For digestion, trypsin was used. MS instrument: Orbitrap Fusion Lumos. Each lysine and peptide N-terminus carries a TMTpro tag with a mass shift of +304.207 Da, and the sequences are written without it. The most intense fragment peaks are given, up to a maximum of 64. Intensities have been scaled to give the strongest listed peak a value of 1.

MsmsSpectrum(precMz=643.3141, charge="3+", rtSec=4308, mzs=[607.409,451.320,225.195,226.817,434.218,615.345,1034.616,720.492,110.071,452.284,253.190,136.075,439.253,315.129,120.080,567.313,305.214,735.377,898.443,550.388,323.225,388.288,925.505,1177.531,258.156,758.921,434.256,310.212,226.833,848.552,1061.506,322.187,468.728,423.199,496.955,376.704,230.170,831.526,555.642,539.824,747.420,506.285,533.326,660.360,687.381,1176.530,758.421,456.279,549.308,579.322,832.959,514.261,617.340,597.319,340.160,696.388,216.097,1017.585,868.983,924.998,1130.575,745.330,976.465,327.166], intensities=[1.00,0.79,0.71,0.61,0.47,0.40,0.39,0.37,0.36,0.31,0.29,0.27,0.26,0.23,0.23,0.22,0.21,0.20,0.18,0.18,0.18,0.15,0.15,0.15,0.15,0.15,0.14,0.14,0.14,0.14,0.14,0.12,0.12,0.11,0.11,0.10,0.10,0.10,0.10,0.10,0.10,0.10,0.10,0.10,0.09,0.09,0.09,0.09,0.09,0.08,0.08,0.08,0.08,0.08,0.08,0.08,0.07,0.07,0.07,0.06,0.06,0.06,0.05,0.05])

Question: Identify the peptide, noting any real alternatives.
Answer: FYHDYYGENLFR (99%)

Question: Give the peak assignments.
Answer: 110.07 -> immonium H, 120.08 -> immonium F, 136.08 -> immonium Y, 305.21 -> cleaved tag, 322.19 -> y2, 376.70 -> b3(2+), 434.22 -> b4(2+), 452.28 -> b1, 549.31 -> y4, 615.35 -> b2, 735.38 -> y6, 898.44 -> y7, 1061.51 -> y8, 1176.53 -> y9

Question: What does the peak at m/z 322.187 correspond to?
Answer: m/z: 322.187 | Ion: y2 | Description: the last 2 residues (FR), charge 1+

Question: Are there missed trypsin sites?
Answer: The peptide contains none.

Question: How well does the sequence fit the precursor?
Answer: We calculate m/z 643.3148, so the error is -1.1 ppm.

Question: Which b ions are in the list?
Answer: b1, b2, b3 and b4.